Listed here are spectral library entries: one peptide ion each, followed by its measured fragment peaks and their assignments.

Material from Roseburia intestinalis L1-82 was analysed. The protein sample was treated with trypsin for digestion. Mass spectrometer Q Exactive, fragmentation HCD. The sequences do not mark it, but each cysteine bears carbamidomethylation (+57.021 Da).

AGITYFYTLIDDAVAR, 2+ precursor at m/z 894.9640
1136.594(100) [y10]
1283.662(87) [y11]
973.530(76) [y9]
416.261(51) [y4]
759.399(44) [y7]
531.288(43) [y5]
1446.725(37) [y12]
872.483(35) [y8]
325.187(33) [b4-H2O]
136.076(32) [imm(Y)]
646.315(30) [y6]
237.123(27) [int. TY-CO]
265.118(27) [int. TY]
175.119(25) [y1]
343.197(23) [b4]
242.150(20) [b3]
247.107(18) [int. TY-H2O]
283.144(17) [int. YF-CO]
215.139(16) [int. IT]
375.166(16)
360.192(14)
272.160(13) [int. GIT]
254.150(13) [int. GIT-H2O]
311.138(13) [int. YF]
1547.772(13) [y13]
197.128(13) [int. IT-H2O]
129.102(13)
522.234(13)
443.228(12)
394.176(12) [int. TYF-H2O]
412.186(11) [int. TYF]
478.265(11) [y9-H2O^2+]
488.250(10) [b5-H2O]
393.176(10)
246.156(9) [y2]
506.260(9) [b5]
460.255(8)
143.118(8) [int. GI-CO]
171.113(8) [int. GI]
219.112(8)
Probability: 99%

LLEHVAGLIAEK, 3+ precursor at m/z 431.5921
98.985(100)
199.180(71) [a2]
110.072(50) [imm(H)]
129.102(45) [y1-H2O]
147.113(44) [y1]
120.081(33)
136.076(33)
701.418(30) [y7]
347.192(30) [y3]
130.086(29) [y1-NH3]
267.109(29) [int. EH]
258.145(28) [y2-H2O]
469.278(27) [y9^2+]
344.977(26)
202.107(26)
800.486(25) [y8]
637.355(24)
208.953(23)
249.098(23) [int. EH-H2O]
123.117(22)
276.155(21) [y2]
380.193(18) [int. LEH]
460.276(18) [y4]
102.055(17) [imm(E)]
203.103(16)
227.175(16) [b2]
210.950(15)
720.404(15) [b7]
630.380(14) [y6]
750.444(13)
366.177(12) [int. EHV]
209.140(12) [int. HV-CO]
284.683(10)
590.342(10) [y11^2+]
389.239(10)
221.103(10)
237.134(9) [int. HV]
92.138(9)
215.139(9)
91.058(9)
Probability: 99%

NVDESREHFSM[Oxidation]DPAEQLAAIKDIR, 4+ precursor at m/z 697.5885
288.203(100) [y2]
795.363(48)
543.327(37)
786.482(33) [y7]
715.445(23) [y6]
907.524(21)
609.299(18)
732.295(17) [b12^2+]
1006.592(16)
680.334(16)
1085.646(15)
944.892(13) [b16^2+]
538.263(13)
644.410(13) [y5]
531.325(12) [y4]
409.219(11)
229.118(11) [int. DI]
988.592(10)
943.513(10)
662.335(10)
882.457(10)
899.564(10) [y8]
880.863(10) [b15^2+]
662.881(10) [y12^2+]
284.124(9) [int. DPA]
214.118(9) [b2]
624.408(9)
816.340(9) [b14^2+]
298.139(8) [int. PAE]
769.367(8)
990.028(8)
981.541(8)
426.198(8) [int. PAEQ]
438.271(7)
754.932(7)
403.230(7) [y3]
894.432(7)
859.081(7)
967.421(7) [b8]
203.066(7)
Probability: 99%

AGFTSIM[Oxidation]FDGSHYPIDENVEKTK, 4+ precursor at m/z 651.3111
1172.615(100) [y10]
939.946(49) [y16^2+]
1013.465(49) [y17^2+]
505.298(47) [y4]
962.479(41) [y8]
586.811(39) [y10^2+]
248.160(35) [y2]
221.128(32) [int. FT-CO]
249.123(31) [int. FT]
376.255(30) [y3]
201.123(30) [int. SI]
231.112(28) [int. FT-H2O]
276.134(26) [b3]
180.102(26)
284.160(25)
240.134(25)
866.411(24) [y15^2+]
847.451(23) [y7]
604.366(21) [y5]
707.277(21)
808.896(21) [y14^2+]
981.464(20) [y17-CH4SO^2+]
183.149(19)
199.144(19)
1335.678(19) [y11]
261.126(18) [int. IM[Oxidation]]
205.097(18) [int. GF]
516.755(17)
189.087(17) [int. TS]
718.409(17) [y6]
348.158(16) [int. SIM[Oxidation]]
377.181(16) [b4]
854.313(15)
326.170(15) [int. PID]
288.134(14) [int. GFT-H2O]
306.144(14) [int. GFT]
267.116(14)
560.208(14)
1155.596(13) [y10-NH3]
487.287(13) [y4-H2O]
Probability: 99%

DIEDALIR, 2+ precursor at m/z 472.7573
201.123(100) [a2]
716.392(33) [y6]
86.097(32) [imm(L/I)]
587.350(14) [y5]
175.119(12) [y1]
229.118(10) [b2]
156.102(6)
141.102(5)
183.113(5)
288.202(5) [y2]
698.382(4) [y6-H2O]
88.040(4) [a1]
70.066(4)
401.286(4) [y3]
102.055(3) [imm(E)]
271.176(3) [y2-NH3]
129.102(3)
72.081(3)
316.113(3) [int. EDA]
84.081(2)
84.045(2) [imm(E-H2O)]
300.155(2) [int. DAL]
120.081(2)
184.096(2)
429.197(2) [int. IEDA]
104.053(1)
79.599(1)
136.076(1)
383.192(1)
69.070(1)
133.061(1)
147.113(1)
245.076(1) [int. ED]
158.092(1) [y1-NH3]
155.081(1)
Probability: 99%